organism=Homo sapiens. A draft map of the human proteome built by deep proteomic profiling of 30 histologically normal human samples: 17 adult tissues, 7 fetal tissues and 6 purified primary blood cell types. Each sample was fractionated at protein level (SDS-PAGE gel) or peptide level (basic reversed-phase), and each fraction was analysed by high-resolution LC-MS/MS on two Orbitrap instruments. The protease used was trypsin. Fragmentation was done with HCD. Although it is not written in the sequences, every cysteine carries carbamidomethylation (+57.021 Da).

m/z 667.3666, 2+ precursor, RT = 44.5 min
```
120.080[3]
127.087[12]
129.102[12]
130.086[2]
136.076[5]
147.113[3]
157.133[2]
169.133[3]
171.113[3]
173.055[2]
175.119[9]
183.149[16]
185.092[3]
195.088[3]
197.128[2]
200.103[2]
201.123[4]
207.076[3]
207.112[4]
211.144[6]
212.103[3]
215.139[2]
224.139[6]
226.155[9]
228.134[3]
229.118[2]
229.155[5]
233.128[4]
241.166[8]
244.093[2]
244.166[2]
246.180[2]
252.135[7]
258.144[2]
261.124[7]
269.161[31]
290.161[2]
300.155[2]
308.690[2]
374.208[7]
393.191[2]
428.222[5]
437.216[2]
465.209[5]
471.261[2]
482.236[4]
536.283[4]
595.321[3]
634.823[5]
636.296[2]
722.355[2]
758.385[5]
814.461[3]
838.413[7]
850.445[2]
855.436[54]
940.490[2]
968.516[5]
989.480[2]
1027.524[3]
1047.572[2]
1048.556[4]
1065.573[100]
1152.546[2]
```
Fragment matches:
mz,ion
175.119,y1+
482.236,y4+
595.321,y5+
758.385,y6+
855.436,y7+
428.222,y7++
968.516,y8+
1065.573,y9+
269.161,b2+
465.209,y4-NH3+
838.413,y7-NH3+
1047.572,y9-H2O+
1048.556,y9-NH3+
252.135,b2-NH3+
241.166,a2+
183.149,internal PI-CO
211.144,internal PI
226.155,internal KP
233.128,internal PY-CO
261.124,internal PY
374.208,internal IPY
471.261,internal PIPY
136.076,Y immonium
ID: [+43.0058]-PKPIPYIYGSR [0.99]
Modified residues: carbamylation on the N-terminus
Monoisotopic mass: 1332.7190 Da
Bonds covered: 7 of 10
Protein match: Glucose-6-phosphate 1-dehydrogenase (G6PD, P11413)
Position in protein: 477-487
Taxon: Homo sapiens
Residues the ladder does not order: P1-K2, Y8-S10